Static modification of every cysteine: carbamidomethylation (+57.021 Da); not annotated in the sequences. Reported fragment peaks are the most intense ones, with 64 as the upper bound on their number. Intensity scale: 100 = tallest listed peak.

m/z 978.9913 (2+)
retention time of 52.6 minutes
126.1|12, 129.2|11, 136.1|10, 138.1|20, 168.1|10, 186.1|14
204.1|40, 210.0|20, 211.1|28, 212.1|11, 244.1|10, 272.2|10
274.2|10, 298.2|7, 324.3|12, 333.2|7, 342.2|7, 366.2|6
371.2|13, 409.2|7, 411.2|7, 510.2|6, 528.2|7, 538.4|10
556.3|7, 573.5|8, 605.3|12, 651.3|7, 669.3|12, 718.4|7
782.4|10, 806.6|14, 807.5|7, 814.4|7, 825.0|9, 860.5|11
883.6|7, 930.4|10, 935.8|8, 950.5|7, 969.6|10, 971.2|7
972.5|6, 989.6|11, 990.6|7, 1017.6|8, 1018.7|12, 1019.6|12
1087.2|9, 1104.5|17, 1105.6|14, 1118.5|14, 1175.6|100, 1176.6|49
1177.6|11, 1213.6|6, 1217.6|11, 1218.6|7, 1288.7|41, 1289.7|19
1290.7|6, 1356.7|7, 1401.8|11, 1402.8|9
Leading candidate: EESPLLIGQ(+0.98)Q(+0.98)STVSDVPR 0.99
Modifications: deamidation on Q9 and deamidation on Q10 | Mass error: -0.4 ppm | Share of listed intensity explained: 45% | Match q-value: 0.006 | Protein: Fibronectin (FN1, P02751) | Position in protein: 1526-1543 | Observed mass: 1955.968 Da
Ions assigned:
272.2 → y2
371.2 → y3
573.5 → y5
860.5 → y8
989.6 → y9
1118.5 → y10
1175.6 → y11
1288.7 → y12
1401.8 → y13
806.6 → y15(2+)
669.3 → b6
782.4 → b7
972.5 → y9-17
538.4 → b5-18
651.3 → b6-18
950.5 → b9-18
528.2 → a5
1356.7 → a13
990.6 → y9 13C
1176.6 → y11 13C
1289.7 → y12 13C
1402.8 → y13 13C

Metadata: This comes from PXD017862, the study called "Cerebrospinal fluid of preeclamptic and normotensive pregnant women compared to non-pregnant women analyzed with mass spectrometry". Organism(s): Homo sapiens. CSF (1 mL) taken before anesthetic administration, centrifuged within one hour, stored at -80 °C; label-free LC-MS/MS on an Orbitrap Fusion Lumos. Experimental condition: material: cerebrospinal fluid. The digest was prepared with trypsin. Note that the data were acquired on Orbitrap Fusion Lumos with HCD fragmentation. The fragment scans are low resolution (about ±0.5 m/z).